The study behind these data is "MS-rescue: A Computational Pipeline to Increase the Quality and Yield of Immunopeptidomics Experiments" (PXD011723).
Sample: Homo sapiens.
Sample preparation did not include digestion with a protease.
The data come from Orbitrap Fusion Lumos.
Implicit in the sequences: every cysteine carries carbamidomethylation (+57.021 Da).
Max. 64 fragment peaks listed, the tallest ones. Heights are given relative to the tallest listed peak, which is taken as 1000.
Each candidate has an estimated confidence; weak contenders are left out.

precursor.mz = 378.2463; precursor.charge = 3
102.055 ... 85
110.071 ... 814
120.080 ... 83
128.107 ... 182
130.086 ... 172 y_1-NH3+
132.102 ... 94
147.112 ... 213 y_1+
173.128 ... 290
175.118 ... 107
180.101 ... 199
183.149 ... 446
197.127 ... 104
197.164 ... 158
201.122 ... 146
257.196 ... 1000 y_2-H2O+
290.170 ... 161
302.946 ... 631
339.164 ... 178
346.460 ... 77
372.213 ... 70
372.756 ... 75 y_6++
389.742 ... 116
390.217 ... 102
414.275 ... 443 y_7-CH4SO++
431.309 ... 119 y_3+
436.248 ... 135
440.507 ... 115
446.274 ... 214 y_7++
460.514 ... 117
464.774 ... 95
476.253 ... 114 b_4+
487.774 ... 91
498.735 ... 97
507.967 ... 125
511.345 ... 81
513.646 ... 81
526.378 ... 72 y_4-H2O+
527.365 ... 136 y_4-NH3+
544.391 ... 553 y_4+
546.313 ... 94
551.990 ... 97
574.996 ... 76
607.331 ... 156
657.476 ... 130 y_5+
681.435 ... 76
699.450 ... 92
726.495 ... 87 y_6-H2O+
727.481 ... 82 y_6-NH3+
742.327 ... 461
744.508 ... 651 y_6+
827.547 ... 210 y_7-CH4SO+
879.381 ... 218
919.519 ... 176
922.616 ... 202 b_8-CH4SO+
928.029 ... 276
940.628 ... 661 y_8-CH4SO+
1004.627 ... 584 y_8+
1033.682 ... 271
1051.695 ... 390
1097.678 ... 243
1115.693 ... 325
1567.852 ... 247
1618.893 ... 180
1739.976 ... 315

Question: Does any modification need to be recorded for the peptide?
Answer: Yes, modified as follows: oxidation on M3.

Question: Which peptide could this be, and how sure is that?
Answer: KLM[Oxidation]SILRKK - very high, 99%

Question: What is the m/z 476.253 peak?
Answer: The peak at m/z 476.253 comes from b_4+, that is, the first 4 residues (KLMS), charge 1+.

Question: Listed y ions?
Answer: y1, y3, y4, y5, y6, y7 and y8.

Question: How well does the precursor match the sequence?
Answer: The calculated m/z comes out at 378.2460, for an error of +0.8 ppm.

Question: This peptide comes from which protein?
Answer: PiggyBac transposable element-derived protein 2 (PGBD2, Q6P3X8), residues 358 to 366.